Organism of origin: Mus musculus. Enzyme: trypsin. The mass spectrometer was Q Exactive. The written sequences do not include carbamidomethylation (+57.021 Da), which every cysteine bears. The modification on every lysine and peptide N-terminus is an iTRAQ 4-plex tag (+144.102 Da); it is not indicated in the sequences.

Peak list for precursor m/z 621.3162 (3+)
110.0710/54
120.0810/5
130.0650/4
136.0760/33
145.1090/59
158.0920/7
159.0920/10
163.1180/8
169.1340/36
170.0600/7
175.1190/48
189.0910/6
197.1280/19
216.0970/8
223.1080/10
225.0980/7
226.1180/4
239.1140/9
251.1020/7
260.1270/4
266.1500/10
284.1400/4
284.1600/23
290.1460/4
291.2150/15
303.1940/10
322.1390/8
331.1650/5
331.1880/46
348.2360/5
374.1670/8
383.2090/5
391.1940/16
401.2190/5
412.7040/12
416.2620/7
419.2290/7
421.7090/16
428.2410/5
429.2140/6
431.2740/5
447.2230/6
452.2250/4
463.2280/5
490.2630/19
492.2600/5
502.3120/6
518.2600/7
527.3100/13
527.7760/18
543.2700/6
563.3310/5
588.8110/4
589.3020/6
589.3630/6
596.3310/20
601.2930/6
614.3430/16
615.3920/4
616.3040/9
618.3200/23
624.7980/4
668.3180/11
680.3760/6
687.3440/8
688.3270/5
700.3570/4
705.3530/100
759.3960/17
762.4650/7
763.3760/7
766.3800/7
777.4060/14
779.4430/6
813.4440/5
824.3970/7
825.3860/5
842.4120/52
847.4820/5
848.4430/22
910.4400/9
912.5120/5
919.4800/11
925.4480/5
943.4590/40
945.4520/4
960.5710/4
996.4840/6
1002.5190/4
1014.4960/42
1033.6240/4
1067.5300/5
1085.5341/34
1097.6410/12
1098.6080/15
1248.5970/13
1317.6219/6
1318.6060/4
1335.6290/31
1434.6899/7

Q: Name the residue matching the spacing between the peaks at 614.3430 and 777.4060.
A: They sit 163.0630 apart, and that matches tyrosine (Y) (residue mass 163.0633).

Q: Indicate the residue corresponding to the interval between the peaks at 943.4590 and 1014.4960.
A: The gap amounts to 71.0370; the matching residue is alanine (A) at residue mass 71.0371.

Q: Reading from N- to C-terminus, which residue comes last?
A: R (arginine).

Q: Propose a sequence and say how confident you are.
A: WPVSYAATHSQVSER
Estimated confidence: very strong

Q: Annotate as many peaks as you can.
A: [(110.0710, "immonium H"), (136.0760, "immonium Y"), (145.1090, "intact tag"), (158.0920, "y1-NH3"), (159.0920, "immonium W"), (169.1340, "int. PV-CO"), (175.1190, "y1"), (197.1280, "int. PV"), (216.0970, "int. SQ"), (223.1080, "int. SY-CO"), (225.0980, "int. HS"), (239.1140, "int. TH"), (251.1020, "int. SY"), (266.1500, "int. PVS-H2O"), (284.1600, "int. PVS"), (303.1940, "a1"), (322.1390, "int. SYA"), (331.1880, "b1"), (374.1670, "y3-NH3"), (391.1940, "y3"), (412.7040, "y7-H2O++"), (421.7090, "y7++"), (428.2410, "b2"), (447.2230, "int. PVSY"), (452.2250, "int. HSQV"), (463.2280, "y8-H2O++"), (490.2630, "y4"), (518.2600, "int. PVSYA"), (527.3100, "b3"), (543.2700, "y10++"), (589.3020, "int. PVSYAA"), (596.3310, "b4-H2O"), (601.2930, "y5-NH3"), (614.3430, "b4"), (618.3200, "y5"), (624.7980, "y11++"), (668.3180, "y12++"), (687.3440, "y6-H2O"), (688.3270, "y6-NH3"), (705.3530, "y6"), (759.3960, "b5-H2O"), (766.3800, "y14++"), (777.4060, "b5"), (824.3970, "y7-H2O"), (825.3860, "y7-NH3"), (842.4120, "y7"), (848.4430, "b6"), (919.4800, "b7"), (925.4480, "y8-H2O"), (943.4590, "y8"), (996.4840, "y9-H2O"), (1002.5190, "b8-H2O"), (1014.4960, "y9"), (1067.5300, "y10-H2O"), (1085.5341, "y10"), (1248.5970, "y11"), (1317.6219, "y12-H2O"), (1318.6060, "y12-NH3"), (1335.6290, "y12"), (1434.6899, "y13")]